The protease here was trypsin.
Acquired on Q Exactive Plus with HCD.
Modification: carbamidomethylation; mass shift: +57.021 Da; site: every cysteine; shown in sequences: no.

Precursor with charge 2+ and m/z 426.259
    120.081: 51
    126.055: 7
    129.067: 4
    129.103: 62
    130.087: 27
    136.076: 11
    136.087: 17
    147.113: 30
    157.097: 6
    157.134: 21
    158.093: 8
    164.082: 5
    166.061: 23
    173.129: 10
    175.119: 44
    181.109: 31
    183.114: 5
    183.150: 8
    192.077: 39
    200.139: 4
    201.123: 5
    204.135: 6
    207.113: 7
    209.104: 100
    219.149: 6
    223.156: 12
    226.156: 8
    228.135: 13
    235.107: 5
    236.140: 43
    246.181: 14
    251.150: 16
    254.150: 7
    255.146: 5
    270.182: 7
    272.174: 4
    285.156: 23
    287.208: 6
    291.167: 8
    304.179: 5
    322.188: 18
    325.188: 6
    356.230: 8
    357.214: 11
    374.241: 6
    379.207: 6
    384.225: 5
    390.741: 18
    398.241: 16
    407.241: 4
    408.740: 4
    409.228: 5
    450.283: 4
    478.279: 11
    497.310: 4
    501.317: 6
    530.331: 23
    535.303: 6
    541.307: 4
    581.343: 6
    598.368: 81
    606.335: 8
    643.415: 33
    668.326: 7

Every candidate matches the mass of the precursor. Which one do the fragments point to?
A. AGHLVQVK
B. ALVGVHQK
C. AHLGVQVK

AHLGVQVK, candidate C. Matched b and y ions by option: 8 for A, 2 for B and 11 for C.

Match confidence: high
Fragment matches: y1-H2O (129.10), y1-NH3 (130.09), y1 (147.11), a2 (181.11), b2 (209.10), y2 (246.18), int LGV (270.18), int GVQ (285.16), b3-H2O (304.18), b3 (322.19), y3-H2O (356.23), y3-NH3 (357.21), y3 (374.24), b4 (379.21), int GVQV (384.23), y7++ (390.74), int LGVQ (398.24), int HLGV (407.24), a5 (450.28), b5 (478.28), y5 (530.33), b6 (606.34), y6 (643.42)